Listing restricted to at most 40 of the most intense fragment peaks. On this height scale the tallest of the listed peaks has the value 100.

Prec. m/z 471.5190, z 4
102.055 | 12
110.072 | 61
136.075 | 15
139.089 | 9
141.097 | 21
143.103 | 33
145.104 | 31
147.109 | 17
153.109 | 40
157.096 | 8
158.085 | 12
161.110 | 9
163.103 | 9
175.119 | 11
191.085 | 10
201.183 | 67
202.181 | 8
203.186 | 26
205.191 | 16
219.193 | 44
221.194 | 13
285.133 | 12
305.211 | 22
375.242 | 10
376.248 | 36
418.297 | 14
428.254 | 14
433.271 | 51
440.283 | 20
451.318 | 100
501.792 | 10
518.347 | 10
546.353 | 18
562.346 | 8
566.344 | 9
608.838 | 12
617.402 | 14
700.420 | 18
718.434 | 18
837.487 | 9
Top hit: (+304.21)-AGIATHFVDSEK(+304.21) - confident
Calculated mass: 1882.0410 Da | Mass error: +3.1 ppm | Matched intensity: 47% | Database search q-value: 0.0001 | Stretches of unproven order: V8-D9, S10-E11
Explained peaks: 102.055 = Imm-E; 110.072 = Imm-H; 285.133 = internal-HF; 305.211 = cleaved tag; 376.248 = b1; 428.254 = b6^2; 433.271 = b2; 451.318 = y1; 501.792 = b7^2; 546.353 = b3; 562.346 = y2-18; 608.838 = b9^2; 617.402 = b4; 700.420 = b5-18; 718.434 = b5; 837.487 = b6-18

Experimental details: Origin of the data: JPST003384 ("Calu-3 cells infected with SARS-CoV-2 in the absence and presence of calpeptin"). The sample under study is from Homo sapiens. Sample conditions: strain: Calu-3; material: cells. Proteins were cut into peptides with trypsin. Spectra were acquired on TripleTOF 5600.